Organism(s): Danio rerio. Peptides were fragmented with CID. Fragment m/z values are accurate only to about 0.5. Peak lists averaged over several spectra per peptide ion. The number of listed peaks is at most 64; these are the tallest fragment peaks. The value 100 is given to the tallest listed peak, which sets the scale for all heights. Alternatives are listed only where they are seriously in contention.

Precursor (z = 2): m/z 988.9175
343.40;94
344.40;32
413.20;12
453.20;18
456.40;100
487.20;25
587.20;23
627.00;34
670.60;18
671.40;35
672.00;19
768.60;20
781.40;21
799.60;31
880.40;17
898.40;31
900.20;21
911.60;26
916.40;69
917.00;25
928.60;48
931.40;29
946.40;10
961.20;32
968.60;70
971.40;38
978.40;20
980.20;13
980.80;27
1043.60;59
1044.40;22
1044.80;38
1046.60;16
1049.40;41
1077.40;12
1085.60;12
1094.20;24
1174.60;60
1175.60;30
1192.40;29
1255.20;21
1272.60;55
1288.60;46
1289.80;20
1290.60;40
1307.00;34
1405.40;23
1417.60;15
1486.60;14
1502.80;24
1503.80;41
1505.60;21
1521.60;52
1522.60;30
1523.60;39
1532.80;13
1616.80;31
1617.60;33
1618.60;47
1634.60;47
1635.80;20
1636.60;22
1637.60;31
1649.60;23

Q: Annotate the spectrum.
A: y4 = 456.40, y3 = 343.40, b8-H2O = 916.40, y10 = 1174.60, y9 = 1043.60, b13 = 1521.60, y8 = 928.60, b14 = 1634.60, y11 = 1288.60, b9 = 1049.40, y7 = 799.60, b13 M+1 = 1522.60, y10 M+1 = 1175.60, y8-NH3 = 911.60, b12-NH3 = 1405.40, y9 M+1 = 1044.40, y6 = 670.60, y12 = 1417.60, precursor-H2O++ = 980.20, y13 = 1532.80

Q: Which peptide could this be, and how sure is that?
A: EAEDDENMDEEDVLPVK
How sure: 0.99
Other candidates: none in contention